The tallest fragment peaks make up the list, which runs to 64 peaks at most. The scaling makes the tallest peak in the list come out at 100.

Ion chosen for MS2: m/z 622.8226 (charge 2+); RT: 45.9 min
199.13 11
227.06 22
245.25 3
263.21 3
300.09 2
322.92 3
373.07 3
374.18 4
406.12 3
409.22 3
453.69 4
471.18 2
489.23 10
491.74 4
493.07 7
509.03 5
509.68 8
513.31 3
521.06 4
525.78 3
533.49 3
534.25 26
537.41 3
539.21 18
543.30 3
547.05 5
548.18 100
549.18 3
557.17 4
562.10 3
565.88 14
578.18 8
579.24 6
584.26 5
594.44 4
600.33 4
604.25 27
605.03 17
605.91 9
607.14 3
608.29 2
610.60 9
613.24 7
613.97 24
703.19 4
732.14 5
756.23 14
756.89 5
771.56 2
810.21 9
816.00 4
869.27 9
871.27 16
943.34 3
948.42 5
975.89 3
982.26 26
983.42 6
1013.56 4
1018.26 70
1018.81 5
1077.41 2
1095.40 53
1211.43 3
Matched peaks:
513.31  y4
584.26  y5
756.23  y7
871.27  y8
1018.26  y9
509.68  y9²⁺
227.06  b2
374.18  b3
489.23  b4
732.14  b7
869.27  b8
982.26  b9
1095.40  b10
548.18  b10²⁺
471.18  b4-H2O
1077.41  b10-H2O
539.21  b10-H2O²⁺
199.13  a2
613.97  parent-H2O²⁺
983.42  b9+i
Best candidate: LLFDGDAHLLM [0.99]
Precursor error: +2.9 ppm
Protein match: IgGFc-binding protein (FCGBP, Q9Y6R7)
Location: 4962-4972
Neutral mass: 1243.631 Da
Termini: one end was not made by the enzyme
Residues the ladder does not order: G5-D6

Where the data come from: Sample origin: Homo sapiens. Peptides were produced with trypsin as the protease. The measurements were made on LTQ Orbitrap Velos. MS2 resolution: low (0.5 m/z tolerance).